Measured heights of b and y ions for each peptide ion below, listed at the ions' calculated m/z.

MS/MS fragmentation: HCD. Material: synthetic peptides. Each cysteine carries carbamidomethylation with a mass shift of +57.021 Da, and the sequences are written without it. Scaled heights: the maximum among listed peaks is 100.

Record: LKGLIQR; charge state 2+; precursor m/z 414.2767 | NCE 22
175.12 2 y1
242.19 18 b2
299.21 1 b3
303.18 2 y2
357.73 30 y6++
412.29 2 b4
416.26 7 y3
525.38 1 b5
529.35 3 y4
586.37 100 y5
653.43 1 b6
714.46 4 y6

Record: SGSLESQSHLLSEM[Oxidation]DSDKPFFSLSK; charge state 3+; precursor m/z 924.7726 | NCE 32
145.06 18 b2
147.11 26 y1
232.09 74 b3
234.14 71 y2
345.18 14 b4
347.23 17 y3
434.26 29 y4
457.20 6 b9++
474.22 19 b5
477.28 15 y8++
561.25 6 b6
578.31 17 y10++
581.33 19 y5
635.82 5 y11++
709.34 8 y12++
728.40 9 y6
817.37 21 y14++
825.45 100 y7
873.92 11 y15++
913.40 20 b9
930.46 15 y16++
953.55 33 y8
998.99 23 y17++
1026.49 27 b10
1042.50 15 y18++
1068.57 11 y9
1106.53 8 y19++
1139.57 30 b11
1150.05 38 y20++
1155.60 18 y10
1214.57 20 y21++
1226.60 8 b12
1270.63 16 y11
1271.11 7 y22++
1417.67 6 y12
1617.71 5 b15
1633.74 10 y14
1819.77 5 b17

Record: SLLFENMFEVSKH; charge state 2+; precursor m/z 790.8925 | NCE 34
156.08 84 y1
201.12 100 b2
284.17 11 y2
314.21 36 b3
371.20 23 y3
461.28 4 b4
470.27 11 y4
599.31 11 y5
634.29 7 y10++
690.83 5 y11++
746.38 17 y6
877.42 10 y7
991.47 22 y8
1120.51 21 y9
1267.58 24 y10
1380.66 8 y11

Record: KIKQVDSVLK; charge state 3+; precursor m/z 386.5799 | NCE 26
147.11 75 y1
185.64 1 b3++
242.19 29 b2
249.67 4 b4++
260.20 52 y2
281.17 2 y5++
299.21 6 b5++
330.70 4 y6++
356.72 20 b6++
359.27 14 y3
394.73 2 y7++
400.24 8 b7++
446.30 78 y4
449.77 12 b8++
458.78 61 y8++
498.34 9 b4
506.31 5 b9++
515.32 69 y9++
561.32 100 y5
597.41 4 b5
660.39 34 y6
712.44 3 b6
788.45 32 y7
799.47 9 b7
898.54 17 b8
916.55 3 y8

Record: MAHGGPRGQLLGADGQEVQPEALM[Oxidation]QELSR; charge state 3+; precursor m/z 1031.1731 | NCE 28
175.12 15 y1
203.08 3 b2
262.15 7 y2
340.14 19 b3
375.24 8 y3
397.17 6 b4
503.26 9 b10++
559.80 7 b11++
588.31 8 b12++
595.30 32 y10++
623.83 12 b13++
632.34 9 y5
681.34 22 b14++
709.85 10 b15++
773.88 36 b16++
779.37 16 y6
838.40 93 b17++
887.94 42 b18++
892.42 16 b9
951.97 48 b19++
963.49 15 y8
1005.50 11 b10
1092.54 10 y9
1118.59 17 b11
1175.61 6 b12
1189.59 100 y10
1246.65 9 b13
1317.65 28 y11
1319.67 9 y24++
1361.67 16 b14
1416.72 12 y12
1418.70 8 b15
1545.76 4 y13
1546.75 6 b16
1675.80 7 b17
1902.92 7 b19

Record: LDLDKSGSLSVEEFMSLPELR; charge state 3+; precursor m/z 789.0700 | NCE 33
175.12 18 y1
229.12 28 b2
288.20 32 y2
342.20 4 b3
457.23 8 b4
508.77 6 b10++
514.30 100 y4
585.32 3 b5
622.82 7 b12++
627.38 29 y5
672.36 5 b6
675.34 3 y11++
714.41 97 y6
729.38 4 b7
816.41 6 b8
845.45 57 y7
929.49 9 b9
992.52 45 y8
1016.53 21 b10
1115.59 8 b11
1121.57 21 y9
1244.64 5 b12
1250.61 15 y10
1373.68 12 b13

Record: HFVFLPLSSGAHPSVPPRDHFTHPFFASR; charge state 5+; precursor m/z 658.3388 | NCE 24
175.12 7 y1
285.13 68 b2
333.19 2 y3
362.69 100 y6++
371.21 20 b6++
384.20 19 b3
427.75 5 b7++
431.22 4 y7++
471.27 4 b8++
480.26 17 y4
526.28 4 b15+++
531.27 18 b4
555.28 4 y9++
578.81 3 b11++
604.31 3 y15+++
623.81 6 y10++
627.32 14 y5
644.36 61 b5
647.34 36 b12++
665.67 62 y17+++
695.87 3 b13++
711.36 10 y18+++
724.38 16 y6
754.04 10 y20+++
783.05 22 y21+++
788.92 8 b15++
812.06 41 y22+++
849.76 11 y23+++
855.44 32 b23+++
856.43 23 y14++
882.11 47 y24+++
919.81 5 y25+++
998.00 8 y17++

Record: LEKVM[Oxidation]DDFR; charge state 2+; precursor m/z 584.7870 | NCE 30
175.12 8 y1
243.13 15 b2
322.19 100 y2
371.23 7 b3
437.21 13 y3
463.72 75 y7++
470.30 21 b4
528.24 24 y8++
552.24 8 y4
617.33 3 b5
699.28 36 y5
732.36 5 b6
798.35 43 y6
847.39 25 b7
926.44 27 y7
1055.48 4 y8

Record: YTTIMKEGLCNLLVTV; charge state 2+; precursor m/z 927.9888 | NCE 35
118.09 6 y1
219.13 100 y2
265.12 64 b2
366.17 26 b3
479.25 19 b4
610.29 15 b5
656.31 11 b11++
712.85 8 b12++
738.39 10 b6
867.43 24 b7
924.45 13 b8
1037.53 22 b9
1197.56 12 b10
1311.61 42 b11
1424.69 11 b12

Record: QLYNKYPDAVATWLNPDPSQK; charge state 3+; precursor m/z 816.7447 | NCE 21
147.11 6 y1
242.15 8 b2
362.20 3 y3
393.19 2 y7++
405.21 3 b3
449.74 3 y8++
454.24 3 b7++
459.26 43 y4
519.26 2 b4
542.77 10 y9++
547.27 5 b9++
574.28 7 y5
593.30 11 y10++
596.80 17 b10++
628.82 6 y11++
632.32 19 b11++
647.35 3 b5
671.34 86 y6
678.35 4 y12++
682.85 34 b12++
775.89 20 b13++
785.38 100 y7
810.41 21 b6
819.91 3 y15++
832.43 26 b14++
889.45 21 b15++
898.46 67 y8
901.44 2 y16++
907.47 2 b7
965.49 2 y17++
995.49 13 b17++
1022.49 4 b8
1022.51 4 y18++
1084.54 21 y9
1093.53 6 b9
1151.56 2 b20++
1185.59 19 y10
1192.60 9 b10
1256.63 13 y11
1263.64 8 b11
1364.68 9 b12

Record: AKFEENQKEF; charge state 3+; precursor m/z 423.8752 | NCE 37
166.09 100 y1
200.14 56 b2
276.14 2 y4++
295.13 11 y2
347.21 32 b3
423.22 37 y3
476.25 21 b4
488.25 13 b8++
551.28 6 y4
605.29 11 b5
665.33 4 y5
719.34 4 b6

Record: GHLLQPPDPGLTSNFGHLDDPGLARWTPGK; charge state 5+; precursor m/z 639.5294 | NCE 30
147.11 6 y1
195.09 22 b2
204.13 2 y2
275.16 7 b5++
301.19 20 y3
308.17 41 b3
323.69 9 b6++
372.21 2 b7++
372.71 1 y6++
402.23 1 y4
408.23 2 y7++
421.26 25 b4
429.73 1 b8++
478.25 2 b9++
506.76 2 b10++
521.61 3 y14+++
540.61 1 y15+++
541.81 95 y10++
549.31 100 b5
563.31 2 b11++
588.31 1 y5
589.64 2 y16+++
599.32 5 y11++
627.65 1 y17+++
627.99 2 b18+++
646.37 7 b6
656.66 8 y18+++
656.84 4 y12++
657.35 9 b13++
690.34 16 y19+++
713.38 6 y13++
714.37 2 b14++
728.04 6 y20+++
747.05 10 y21+++
779.40 47 y22+++
781.91 5 y14++
810.42 5 y15++
817.74 4 y23+++
850.09 2 y24+++
858.45 11 b8
882.44 3 y25+++
883.95 2 y16++
884.94 2 b17++
940.97 1 y17++
941.48 2 b18++
984.49 3 y18++
1012.52 2 b10
1035.01 5 y19++
1082.61 8 y10
1091.56 2 y20++
1120.07 2 y21++
1168.59 2 y22++
1197.64 1 y11
1312.66 1 y12

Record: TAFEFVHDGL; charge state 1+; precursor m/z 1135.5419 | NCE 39
132.10 3 y1
173.09 86 b2
320.16 100 b3
441.21 94 y4
449.20 65 b4
540.28 4 y5
596.27 9 b5

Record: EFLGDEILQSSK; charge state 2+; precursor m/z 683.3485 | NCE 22
147.11 33 y1
277.12 67 b2
321.18 52 y3
390.20 28 b3
449.24 44 y4
545.29 55 y10++
562.32 58 y5
618.83 12 y11++
804.45 44 y7
919.47 29 y8
976.49 100 y9
1089.58 51 y10